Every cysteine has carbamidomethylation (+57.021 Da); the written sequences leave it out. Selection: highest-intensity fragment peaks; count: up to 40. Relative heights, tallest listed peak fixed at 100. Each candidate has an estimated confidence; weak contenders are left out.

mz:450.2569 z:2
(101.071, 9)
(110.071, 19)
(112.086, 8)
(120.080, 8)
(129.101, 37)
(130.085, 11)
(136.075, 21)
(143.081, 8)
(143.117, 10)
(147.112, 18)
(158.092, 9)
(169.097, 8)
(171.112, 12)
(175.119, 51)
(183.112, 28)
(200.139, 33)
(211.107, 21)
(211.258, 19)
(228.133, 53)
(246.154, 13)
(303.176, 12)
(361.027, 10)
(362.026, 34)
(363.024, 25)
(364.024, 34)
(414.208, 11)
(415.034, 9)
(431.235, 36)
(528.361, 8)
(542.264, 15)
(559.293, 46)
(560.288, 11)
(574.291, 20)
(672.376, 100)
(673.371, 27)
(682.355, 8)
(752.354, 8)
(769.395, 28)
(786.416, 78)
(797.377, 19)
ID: INLQQQR
Reliability: high
Modifications: none | Molecular formula: C37H66N14O12 | Precursor error: +0.9 ppm | Matched intensity: 55% | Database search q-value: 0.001 | Precursor neutral mass: 898.499 Da
Labelled peaks: 101.071 -> imm. Q | 112.086 -> imm. R-NH3 | 158.092 -> y1-NH3 | 175.119 -> y1 | 200.139 -> a2 | 211.107 -> b2-NH3 | 228.133 -> b2 | 303.176 -> y2 | 414.208 -> y3-NH3 | 431.235 -> y3 | 542.264 -> y4-NH3 | 559.293 -> y4 | 672.376 -> y5 | 769.395 -> y6-NH3 | 786.416 -> y6

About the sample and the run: The protease here was trypsin. These spectra were measured on Q Exactive HF-X.